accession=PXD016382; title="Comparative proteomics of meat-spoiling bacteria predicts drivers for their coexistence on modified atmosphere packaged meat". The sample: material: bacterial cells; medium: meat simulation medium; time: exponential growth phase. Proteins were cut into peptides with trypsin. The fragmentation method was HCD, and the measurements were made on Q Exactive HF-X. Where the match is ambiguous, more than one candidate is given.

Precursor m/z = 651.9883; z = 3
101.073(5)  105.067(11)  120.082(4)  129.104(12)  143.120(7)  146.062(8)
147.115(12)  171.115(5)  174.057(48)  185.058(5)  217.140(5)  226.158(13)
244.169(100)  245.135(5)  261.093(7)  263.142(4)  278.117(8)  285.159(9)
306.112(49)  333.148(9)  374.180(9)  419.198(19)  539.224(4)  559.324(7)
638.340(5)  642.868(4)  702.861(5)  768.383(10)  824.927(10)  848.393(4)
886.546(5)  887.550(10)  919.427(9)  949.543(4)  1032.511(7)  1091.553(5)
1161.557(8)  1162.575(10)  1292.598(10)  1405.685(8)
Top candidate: SW(+31.99)LMELAEEQFAKDPK, strong
Monoisotopic mass: 1952.9190 Da | Matched intensity: 59% | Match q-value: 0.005 | Protein match: Decarboxylating 6-phosphogluconate dehydrogenase (gnd, A0AB35G114) | Taxon: Leuconostoc gelidum | Precursor neutral mass: 1952.943 Da
Assignments: 101.073 -> Imm-Q, 120.082 -> Imm-F, 129.104 -> y(1)-H2O, 147.115 -> y(1), 217.140 -> internal LM-CO, 226.158 -> y(2)-H2O, 244.169 -> y(2), 245.135 -> internal LM, 261.093 -> internal ME, 278.117 -> a(2), 306.112 -> b(2), 374.180 -> internal LME, 419.198 -> b(3), 638.340 -> y(11)++, 702.861 -> y(12)++, 768.383 -> y(13)++, 824.927 -> y(14)++, 1091.553 -> y(9)